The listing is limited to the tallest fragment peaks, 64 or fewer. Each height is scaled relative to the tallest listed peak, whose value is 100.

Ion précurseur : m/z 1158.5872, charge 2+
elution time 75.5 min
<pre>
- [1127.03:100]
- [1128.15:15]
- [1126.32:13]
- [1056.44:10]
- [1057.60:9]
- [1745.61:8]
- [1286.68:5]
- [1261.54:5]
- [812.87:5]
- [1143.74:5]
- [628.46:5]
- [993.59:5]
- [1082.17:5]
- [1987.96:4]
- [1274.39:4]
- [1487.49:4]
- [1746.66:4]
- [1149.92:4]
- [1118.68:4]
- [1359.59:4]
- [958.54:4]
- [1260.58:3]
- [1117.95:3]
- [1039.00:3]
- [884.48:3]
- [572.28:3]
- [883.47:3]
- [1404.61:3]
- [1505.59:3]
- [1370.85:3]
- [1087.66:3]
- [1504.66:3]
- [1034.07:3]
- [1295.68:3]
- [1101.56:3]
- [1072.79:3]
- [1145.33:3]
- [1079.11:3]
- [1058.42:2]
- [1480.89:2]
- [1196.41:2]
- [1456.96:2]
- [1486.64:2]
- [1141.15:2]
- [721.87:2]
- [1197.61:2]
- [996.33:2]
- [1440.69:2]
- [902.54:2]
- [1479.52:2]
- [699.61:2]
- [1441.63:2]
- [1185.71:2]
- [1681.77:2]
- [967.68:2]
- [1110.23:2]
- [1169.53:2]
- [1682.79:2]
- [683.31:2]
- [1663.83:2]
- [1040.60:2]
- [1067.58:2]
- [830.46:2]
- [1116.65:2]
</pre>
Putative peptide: (tmt)-C(nem)IGAIAM(ox)TEPGAGSDLQGVR
Confidence: 99%
Modifications: a TMT 6/10/11-plex tag on the N-terminus, N-ethylmaleimide on C1 and oxidation on M7
Calculated monoisotopic mass: 2315.1453 Da
Error: +6.3 ppm
Share of listed intensity explained: 14%
Cleavages seen: 8 of 19
From protein: Long-chain specific acyl-CoA dehydrogenase, mitochondrial (Acadl, P51174)
Taxon: Mus musculus
Residues whose order the peaks leave open: C1-G3, A4-I5, P10-G11, A12-D15, L16-R20
Peak assignments: 572.28 = y5, 902.54 = y9, 1056.44 = y11, 1185.71 = y12, 1286.68 = y13, 1504.66 = y15, 628.46 = b3, 883.47 = b6, 1260.58 = b9, 884.48 = y9-H2O, 1486.64 = y15-H2O, 1505.59 = y15 iso1

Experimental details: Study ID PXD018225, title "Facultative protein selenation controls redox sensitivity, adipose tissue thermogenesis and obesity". In terms of species, the sample is from Mus musculus. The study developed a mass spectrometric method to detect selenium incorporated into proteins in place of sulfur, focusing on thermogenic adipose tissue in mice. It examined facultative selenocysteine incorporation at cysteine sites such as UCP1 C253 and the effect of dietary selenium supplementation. Cleavage enzyme: trypsin. MS2 spectra: CID, acquired on LTQ Orbitrap Velos. MS2 resolution: low (0.5 m/z tolerance).